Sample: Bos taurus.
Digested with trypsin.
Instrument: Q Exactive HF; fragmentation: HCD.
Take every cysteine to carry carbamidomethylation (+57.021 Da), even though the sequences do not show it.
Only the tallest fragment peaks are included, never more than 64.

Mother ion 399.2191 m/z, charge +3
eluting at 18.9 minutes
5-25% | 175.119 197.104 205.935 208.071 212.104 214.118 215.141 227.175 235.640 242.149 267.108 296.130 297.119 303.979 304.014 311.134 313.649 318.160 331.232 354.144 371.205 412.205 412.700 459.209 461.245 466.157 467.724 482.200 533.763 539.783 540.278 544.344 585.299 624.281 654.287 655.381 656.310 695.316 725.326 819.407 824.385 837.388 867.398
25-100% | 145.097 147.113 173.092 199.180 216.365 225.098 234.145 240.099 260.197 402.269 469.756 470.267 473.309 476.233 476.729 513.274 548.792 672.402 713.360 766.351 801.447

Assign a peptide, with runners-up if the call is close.
* LIQQGADVHSK (firm)

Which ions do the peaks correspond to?
147.11 = y1+, 199.18 = a2+, 227.18 = b2+, 234.15 = y2+, 235.64 = y4++, 371.21 = y3+, 412.21 = y8-H2O++, 412.70 = y8-NH3++, 470.27 = y4+, 476.23 = y9-H2O++, 476.73 = y9-NH3++, 585.30 = y5+, 713.36 = y7+, 824.39 = y8-NH3+
Probable co-eluting peptide: TASHEQAAAALK [z=3] - 173.09 = b2+, 260.20 = y2+, 331.23 = y3+, 402.27 = y4+, 473.31 = y5+, 544.34 = y6+, 654.29 = b6+, 672.40 = y7+, 725.33 = b7+, 801.45 = y8+, 867.40 = b9+